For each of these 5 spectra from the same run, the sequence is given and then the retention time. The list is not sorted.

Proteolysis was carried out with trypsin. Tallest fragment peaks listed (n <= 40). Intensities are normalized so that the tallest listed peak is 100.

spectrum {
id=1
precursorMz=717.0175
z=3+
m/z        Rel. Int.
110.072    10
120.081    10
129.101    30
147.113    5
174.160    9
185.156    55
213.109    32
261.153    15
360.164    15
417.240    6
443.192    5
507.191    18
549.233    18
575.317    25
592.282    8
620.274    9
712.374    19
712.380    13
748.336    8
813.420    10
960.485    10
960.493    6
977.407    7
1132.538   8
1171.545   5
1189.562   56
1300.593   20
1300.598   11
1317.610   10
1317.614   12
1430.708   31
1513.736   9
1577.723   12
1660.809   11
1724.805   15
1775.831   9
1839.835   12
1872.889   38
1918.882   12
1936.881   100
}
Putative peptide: VIPDFM[Oxidation]LQGGDFTHGTGVGGK (0.99)
Annotated peaks:
- Imm-H, 110.072
- Imm-F, 120.081
- y1-H2O, 129.101
- y1, 147.113
- y3, 261.153
- y5, 417.240
- int(PDFM[Oxidation]), 507.191
- y7, 575.317
- int(PDFM[Oxidation]L), 620.274
- y8, 712.374
- int(PDFM[Oxidation]LQ), 748.336
- y9, 813.420
- b8, 960.485
- y10, 960.493
- y12, 1132.538
- b11-H2O, 1171.545
- b11, 1189.562
- y14-NH3, 1300.593
- y14, 1317.614
- y15, 1430.708
- y16-CH4SO, 1513.736
- y16, 1577.723
- y17-CH4SO, 1660.809
- y17, 1724.805
- y18-CH4SO, 1775.831
- y18, 1839.835
- y19-CH4SO, 1872.889
- y19-H2O, 1918.882
- y19, 1936.881
Recorded at 41.9 min

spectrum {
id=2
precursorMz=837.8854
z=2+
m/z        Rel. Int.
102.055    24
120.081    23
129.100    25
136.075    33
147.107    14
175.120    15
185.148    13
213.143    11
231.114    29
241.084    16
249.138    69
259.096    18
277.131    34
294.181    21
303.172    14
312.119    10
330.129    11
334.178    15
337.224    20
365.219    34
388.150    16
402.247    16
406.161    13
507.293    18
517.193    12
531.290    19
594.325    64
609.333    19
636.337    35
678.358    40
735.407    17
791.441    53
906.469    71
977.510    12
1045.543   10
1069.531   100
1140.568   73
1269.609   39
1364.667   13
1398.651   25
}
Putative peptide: EFEEAYDLFEVQR (0.99)
Annotated peaks:
- a1, 102.055
- Imm-F, 120.081
- Imm-Y, 136.075
- y1, 175.120
- int(EEA-H2O), 312.119
- int(EEA), 330.129
- b3-H2O, 388.150
- y3, 402.247
- b3, 406.161
- b4-H2O, 517.193
- y4, 531.290
- y5, 678.358
- y6, 791.441
- y7, 906.469
- y8, 1069.531
- y9, 1140.568
- y10, 1269.609
- y11, 1398.651
Recorded at 54.5 min

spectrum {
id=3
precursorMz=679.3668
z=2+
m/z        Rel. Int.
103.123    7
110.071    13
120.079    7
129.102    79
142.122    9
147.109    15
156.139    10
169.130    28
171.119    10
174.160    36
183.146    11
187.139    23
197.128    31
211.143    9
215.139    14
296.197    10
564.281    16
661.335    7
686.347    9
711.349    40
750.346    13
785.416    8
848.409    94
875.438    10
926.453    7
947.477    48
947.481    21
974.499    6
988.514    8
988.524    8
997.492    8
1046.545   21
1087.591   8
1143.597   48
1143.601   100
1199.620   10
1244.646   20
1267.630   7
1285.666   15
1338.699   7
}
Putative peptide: ITPVVHFTMGGAK (0.99)
Annotated peaks:
- Imm-H, 110.071
- Imm-F, 120.079
- y1-H2O, 129.102
- b2-H2O, 197.128
- b2, 215.139
- int(PVV), 296.197
- y6, 564.281
- y7, 711.349
- y8, 848.409
- y9, 947.477
- y10, 1046.545
- y11, 1143.597
- y12, 1244.646
Recorded at 29.5 min

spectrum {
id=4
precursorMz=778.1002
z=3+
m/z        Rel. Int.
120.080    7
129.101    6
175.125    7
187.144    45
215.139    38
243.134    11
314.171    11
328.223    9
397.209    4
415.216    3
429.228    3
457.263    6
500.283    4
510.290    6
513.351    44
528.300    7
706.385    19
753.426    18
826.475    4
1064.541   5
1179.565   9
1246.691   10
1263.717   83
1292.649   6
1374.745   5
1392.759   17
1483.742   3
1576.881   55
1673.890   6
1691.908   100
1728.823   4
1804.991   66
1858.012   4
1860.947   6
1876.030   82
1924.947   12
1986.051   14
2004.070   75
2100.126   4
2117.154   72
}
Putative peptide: TLLEAIDAIEPPSRPTDKPLR (0.99)
Annotated peaks:
- a2, 187.144
- b2, 215.139
- int(LE), 243.134
- int(LEA), 314.171
- b3, 328.223
- b4, 457.263
- b5-H2O, 510.290
- y4, 513.351
- b5, 528.300
- y13^2+, 753.426
- y7, 826.475
- y11-NH3, 1246.691
- y11, 1263.717
- y12-H2O, 1374.745
- y12, 1392.759
- y14, 1576.881
- y15-H2O, 1673.890
- y15, 1691.908
- y16, 1804.991
- y17-H2O, 1858.012
- y17, 1876.030
Recorded at 45.4 min

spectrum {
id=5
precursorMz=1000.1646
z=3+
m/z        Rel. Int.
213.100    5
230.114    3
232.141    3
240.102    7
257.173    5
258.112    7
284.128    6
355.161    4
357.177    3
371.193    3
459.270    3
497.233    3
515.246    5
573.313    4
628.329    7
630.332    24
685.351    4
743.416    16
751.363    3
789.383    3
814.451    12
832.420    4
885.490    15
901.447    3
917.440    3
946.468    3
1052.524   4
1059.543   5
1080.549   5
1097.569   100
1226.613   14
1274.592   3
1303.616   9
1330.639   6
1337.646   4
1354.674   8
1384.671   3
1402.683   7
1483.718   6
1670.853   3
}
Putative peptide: SAIDQLGFNLEDVLEQEPDAALGNGGLGR (0.99)
Annotated peaks:
- y2, 232.141
- int(QEP), 355.161
- int(IDQ), 357.177
- int(LEQ), 371.193
- y5, 459.270
- b5-H2O, 497.233
- b5, 515.246
- y6, 573.313
- b6, 628.329
- y7, 630.332
- b7, 685.351
- y8, 743.416
- y9, 814.451
- b8, 832.420
- y10, 885.490
- b9, 946.468
- b10, 1059.543
- y12-NH3, 1080.549
- y12, 1097.569
- y13, 1226.613
- b12, 1303.616
- y14-NH3, 1337.646
- y14, 1354.674
- b13-H2O, 1384.671
- b13, 1402.683
- y15, 1483.718
Recorded at 84.5 min